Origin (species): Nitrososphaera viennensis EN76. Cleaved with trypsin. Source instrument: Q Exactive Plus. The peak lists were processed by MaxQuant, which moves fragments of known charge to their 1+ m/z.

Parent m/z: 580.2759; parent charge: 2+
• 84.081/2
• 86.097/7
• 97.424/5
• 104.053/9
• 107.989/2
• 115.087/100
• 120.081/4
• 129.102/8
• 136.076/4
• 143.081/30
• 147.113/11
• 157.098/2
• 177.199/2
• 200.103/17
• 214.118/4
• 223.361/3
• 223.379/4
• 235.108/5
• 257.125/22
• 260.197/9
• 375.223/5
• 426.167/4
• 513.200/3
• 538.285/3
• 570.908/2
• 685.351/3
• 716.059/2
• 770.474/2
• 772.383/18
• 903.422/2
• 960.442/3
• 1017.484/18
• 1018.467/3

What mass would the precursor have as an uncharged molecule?
It is 1158.537 Da, since (m/z − 1.00728) × 2 gives that value.

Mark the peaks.
147.11 → y1 +K
260.20 → y2 +I
375.22 → y3 +D
538.29 → y4 +Y
685.35 → y5 +F
772.38 → y6 +S
903.42 → y7 +M
960.44 → y8 +G
1017.48 → y9 +G
143.08 → b1 +(+43.01)-V
200.10 → b2 +G
257.13 → b3 +G
129.10 → y1-H2O
115.09 → a1
235.11 → SF internal
426.17 → FYD internal
513.20 → SFYD internal
84.08 → immonium K-NH3
86.10 → immonium L/I
104.05 → immonium M
120.08 → immonium F
136.08 → immonium Y

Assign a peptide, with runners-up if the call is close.
(+43.01)-VGGMSFYDIK
Estimated confidence: 85%